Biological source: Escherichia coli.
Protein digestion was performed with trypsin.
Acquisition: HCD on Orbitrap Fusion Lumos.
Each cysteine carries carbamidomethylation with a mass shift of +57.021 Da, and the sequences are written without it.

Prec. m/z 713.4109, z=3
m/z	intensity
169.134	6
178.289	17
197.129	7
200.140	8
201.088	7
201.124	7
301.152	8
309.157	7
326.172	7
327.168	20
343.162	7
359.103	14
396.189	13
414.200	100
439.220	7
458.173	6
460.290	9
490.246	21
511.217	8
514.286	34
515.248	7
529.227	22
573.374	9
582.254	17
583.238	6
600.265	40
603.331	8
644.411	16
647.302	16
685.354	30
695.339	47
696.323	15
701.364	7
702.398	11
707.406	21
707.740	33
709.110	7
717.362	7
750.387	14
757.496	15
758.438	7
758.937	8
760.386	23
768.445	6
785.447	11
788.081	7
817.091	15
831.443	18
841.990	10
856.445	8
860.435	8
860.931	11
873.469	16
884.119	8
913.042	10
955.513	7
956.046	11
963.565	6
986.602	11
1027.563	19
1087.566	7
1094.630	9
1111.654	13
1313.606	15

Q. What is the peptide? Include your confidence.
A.
1. QVDILGKFPLPVEVIPM(+15.99)AR [99%]

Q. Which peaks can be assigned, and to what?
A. 200.140 a2, 326.172 int. PVE, 343.162 b3, 439.220 b4-NH3, 490.246 y4, 514.286 y9++, 603.331 y5, 702.398 y6, 707.406 p-H2O+++, 707.740 p-NH3+++, 768.445 b14++, 785.447 y14++, 831.443 y7, 841.990 y15++, 956.046 y17++, 963.565 y9-CH4SO, 1027.563 y9, 1094.630 b10-NH3, 1111.654 b10

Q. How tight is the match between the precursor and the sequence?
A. theoretical_mz=713.4063; error=+6.5 ppm.

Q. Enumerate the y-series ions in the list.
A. y4, y5, y6, y7, y9, y14, y15 and y17.